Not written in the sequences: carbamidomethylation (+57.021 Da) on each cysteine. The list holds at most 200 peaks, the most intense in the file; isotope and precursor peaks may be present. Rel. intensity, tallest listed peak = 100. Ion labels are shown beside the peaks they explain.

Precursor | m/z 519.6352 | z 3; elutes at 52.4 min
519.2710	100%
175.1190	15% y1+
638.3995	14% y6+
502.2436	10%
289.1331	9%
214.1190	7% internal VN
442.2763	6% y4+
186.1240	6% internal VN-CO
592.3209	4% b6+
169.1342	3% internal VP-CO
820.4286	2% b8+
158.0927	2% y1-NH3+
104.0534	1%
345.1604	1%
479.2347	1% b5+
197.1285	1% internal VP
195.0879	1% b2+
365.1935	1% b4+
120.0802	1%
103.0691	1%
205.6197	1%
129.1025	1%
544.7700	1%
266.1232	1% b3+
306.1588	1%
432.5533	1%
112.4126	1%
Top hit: GHAVNLLDVPVPVAR
Confidence: confident, 99%
Also possible: none
Modified residues: none | Elemental formula: C70H117N21O19 | Mass error: +0.2 ppm | Cleavages seen: 9 of 14 | Source protein: Dynamin-1-like protein (DNM1L, O00429) | Residues: 620-634 | Measured neutral mass: 1555.884 Da | Residues whose order the peaks leave open: G1-H2, L7-D8, P10-V11, P12-A14

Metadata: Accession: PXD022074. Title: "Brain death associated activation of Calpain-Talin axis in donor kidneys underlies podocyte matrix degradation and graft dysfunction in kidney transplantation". The sample was taken from Homo sapiens. Experimental condition: run type: fraction series; material: kidney cortex biopsy, pooled; fraction: gel slice 10. Proteins were proteolysed with trypsin. Instrument for these spectra: Q Exactive HF.